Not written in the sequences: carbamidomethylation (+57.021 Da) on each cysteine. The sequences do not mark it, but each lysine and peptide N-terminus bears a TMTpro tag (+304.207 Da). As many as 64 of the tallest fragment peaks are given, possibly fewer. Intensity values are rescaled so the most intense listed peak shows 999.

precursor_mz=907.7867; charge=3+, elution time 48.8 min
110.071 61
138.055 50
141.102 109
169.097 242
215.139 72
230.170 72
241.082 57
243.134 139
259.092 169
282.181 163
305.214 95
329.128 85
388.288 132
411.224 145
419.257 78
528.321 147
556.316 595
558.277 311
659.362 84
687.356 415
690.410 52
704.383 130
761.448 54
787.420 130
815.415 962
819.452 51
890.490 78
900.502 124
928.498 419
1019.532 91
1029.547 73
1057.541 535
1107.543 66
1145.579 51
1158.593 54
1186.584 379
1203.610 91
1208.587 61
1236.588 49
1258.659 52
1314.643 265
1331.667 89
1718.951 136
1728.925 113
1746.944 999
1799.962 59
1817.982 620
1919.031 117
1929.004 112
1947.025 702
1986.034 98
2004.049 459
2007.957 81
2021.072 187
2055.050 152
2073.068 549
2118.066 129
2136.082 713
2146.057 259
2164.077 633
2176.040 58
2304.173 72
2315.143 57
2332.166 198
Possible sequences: {"GGHMQLEEQKAEGCPALEE": "99%"}
Precursor mass error: -0.5 ppm
Explained intensity: 84%
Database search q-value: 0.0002
Source protein: Ras and Rab interactor 1 (Rin1, P97680)
Residues: 756-774
Precursor neutral mass: 2720.338 Da
Stretches of unproven order: G1-G2, P15-A16, L17-E19
Annotated peaks: 1746.944 is b(10), 815.415 is b(5), 2136.082 is a(14), 1947.025 is b(12), 2164.077 is b(14), 1817.982 is b(11), 556.316 is b(3), 1057.541 is b(7), 2004.049 is b(13), 928.498 is b(6), 687.356 is b(4), 1186.584 is b(8), 558.277 is y(5), 1314.643 is b(9), 2146.057 is b(14)-H2O, 169.097 is PA internal, 2332.166 is b(16), 259.092 is y(2)-H2O, 282.181 is PAL internal, 528.321 is a(3), 411.224 is PALE internal, 243.134 is LE internal, 1718.951 is a(10), 787.420 is a(5), 900.502 is a(6), 1919.031 is a(12), 1728.925 is b(10)-H2O, 1929.004 is b(12)-H2O, 141.102 is PA-CO internal, 1986.034 is b(13)-H2O, 305.214 is cleaved tag, 329.128 is CPA internal, 659.362 is a(4), 419.257 is b(2), 1029.547 is a(7), 2304.173 is a(16), 215.139 is LE-CO internal, 110.071 is H immonium, 1799.962 is b(11)-H2O, 2315.143 is b(16)-NH3, 1158.593 is a(8), 761.448 is EQKA internal, 690.410 is EQK internal, 819.452 is EEQK internal

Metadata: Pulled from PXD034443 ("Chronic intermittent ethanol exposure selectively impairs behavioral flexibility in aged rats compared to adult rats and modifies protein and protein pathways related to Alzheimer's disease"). Taxonomy: Rattus norvegicus. Recorded for this sample: material: hippocampus; time: young adult (8 weeks old at start); tmt mix: ethanol gavage and water gavage rats; fraction: 13. Protease for the digest: trypsin. Data were collected on Q Exactive HF.